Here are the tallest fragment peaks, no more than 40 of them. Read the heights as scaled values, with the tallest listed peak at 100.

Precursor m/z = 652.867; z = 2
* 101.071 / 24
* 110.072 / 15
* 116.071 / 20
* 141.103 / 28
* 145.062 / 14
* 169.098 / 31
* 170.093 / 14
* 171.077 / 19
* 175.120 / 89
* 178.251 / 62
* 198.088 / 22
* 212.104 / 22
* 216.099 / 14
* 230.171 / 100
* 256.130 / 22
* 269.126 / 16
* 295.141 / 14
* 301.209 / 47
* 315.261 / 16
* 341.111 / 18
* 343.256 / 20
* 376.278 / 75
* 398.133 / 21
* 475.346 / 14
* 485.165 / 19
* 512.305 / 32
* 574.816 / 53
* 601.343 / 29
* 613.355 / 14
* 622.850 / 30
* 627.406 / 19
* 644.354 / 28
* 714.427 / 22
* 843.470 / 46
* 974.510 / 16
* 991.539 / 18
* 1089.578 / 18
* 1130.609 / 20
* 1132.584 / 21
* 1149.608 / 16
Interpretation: (tmt)-LEELEMRR 99%
Modifications: a TMT 6/10/11-plex tag on the N-terminus; Formula: C52[13C]4H98N15[15N]O17S; Theoretical neutral mass: 1303.7121 Da; Cleavages seen: 6 of 7; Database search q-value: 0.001; Source protein: Citryl-CoA lyase (Dhaf_3086, B8G048); Residues: 108-115; Taxon: Desulfitobacterium hafniense; Observed mass: 1303.719 Da; Residues whose order the peaks leave open: none
Peak annotations:
* 101.071 / 24 [unknown]
* 110.072 / 15 [unknown]
* 116.071 / 20 [unknown]
* 141.103 / 28 [unknown]
* 145.062 / 14 [unknown]
* 169.098 / 31 [unknown]
* 170.093 / 14 [unknown]
* 171.077 / 19 [unknown]
* 175.120 / 89 [y1]
* 178.251 / 62 [unknown]
* 198.088 / 22 [unknown]
* 212.104 / 22 [unknown]
* 216.099 / 14 [unknown]
* 230.171 / 100 [whole tag]
* 256.130 / 22 [unknown]
* 269.126 / 16 [unknown]
* 295.141 / 14 [unknown]
* 301.209 / 47 [unknown]
* 315.261 / 16 [a1]
* 341.111 / 18 [unknown]
* 343.256 / 20 [b1]
* 376.278 / 75 [unknown]
* 398.133 / 21 [unknown]
* 475.346 / 14 [unknown]
* 485.165 / 19 [unknown]
* 512.305 / 32 [unknown]
* 574.816 / 53 [unknown]
* 601.343 / 29 [b3]
* 613.355 / 14 [unknown]
* 622.850 / 30 [unknown]
* 627.406 / 19 [unknown]
* 644.354 / 28 [parent-17(2+)]
* 714.427 / 22 [b4]
* 843.470 / 46 [b5]
* 974.510 / 16 [b6]
* 991.539 / 18 [unknown]
* 1089.578 / 18 [unknown]
* 1130.609 / 20 [b7]
* 1132.584 / 21 [unknown]
* 1149.608 / 16 [unknown]

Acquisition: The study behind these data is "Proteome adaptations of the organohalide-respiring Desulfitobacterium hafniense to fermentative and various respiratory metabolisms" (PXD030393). organism=Desulfitobacterium hafniense DCB-2. Recorded for this sample: strain: DCB-2; material: cells; extract: OFF-Gel peptide fraction; fraction: 05. Digestion of the proteins employed trypsin. Spectra were acquired by HCD fragmentation; the instrument was Orbitrap Fusion Lumos.